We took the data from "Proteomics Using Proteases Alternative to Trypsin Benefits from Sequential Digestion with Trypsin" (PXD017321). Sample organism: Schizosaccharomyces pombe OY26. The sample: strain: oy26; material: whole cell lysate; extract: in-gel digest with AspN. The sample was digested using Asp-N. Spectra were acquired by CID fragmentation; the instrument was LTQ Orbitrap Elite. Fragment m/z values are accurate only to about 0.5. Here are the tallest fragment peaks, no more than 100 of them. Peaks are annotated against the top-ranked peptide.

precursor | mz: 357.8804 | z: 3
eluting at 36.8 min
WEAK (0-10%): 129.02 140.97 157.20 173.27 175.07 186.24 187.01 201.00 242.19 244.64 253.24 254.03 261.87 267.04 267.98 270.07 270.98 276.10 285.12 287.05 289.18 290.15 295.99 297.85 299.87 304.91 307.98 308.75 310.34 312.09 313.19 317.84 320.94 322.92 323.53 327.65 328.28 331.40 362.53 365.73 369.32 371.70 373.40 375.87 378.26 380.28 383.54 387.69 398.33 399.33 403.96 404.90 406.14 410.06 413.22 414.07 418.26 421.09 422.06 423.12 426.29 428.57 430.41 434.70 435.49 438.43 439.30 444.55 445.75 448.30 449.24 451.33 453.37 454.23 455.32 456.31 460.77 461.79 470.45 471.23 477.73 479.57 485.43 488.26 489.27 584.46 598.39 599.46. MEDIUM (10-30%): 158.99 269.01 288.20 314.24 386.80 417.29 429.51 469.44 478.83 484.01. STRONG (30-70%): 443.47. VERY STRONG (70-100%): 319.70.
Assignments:
m/z 158.99: a2+
m/z 187.01: b2+
m/z 288.20: y2+
m/z 295.99: y7+++
m/z 386.80: y6++
m/z 417.29: y3+
m/z 418.26: y3+ M+1
m/z 443.47: y7++
m/z 456.31: b4+
m/z 478.83: y8++
m/z 488.26: y4+
m/z 489.27: y4+ M+1
m/z 584.46: b5+
Proposed peptide: DALRKAELR (prob. 99%)
Formula: C45H82N16O14; Share of listed intensity explained: 29%; Cleavages seen: 7 of 8; Protein match: Ribosome-associated molecular chaperone sks2 (sks2, Q10284); Location: 592-600; Taxon: Schizosaccharomyces pombe; Observed mass: 1070.619 Da; Specificity: one end was not made by the enzyme; Residues the ladder does not order: L8-R9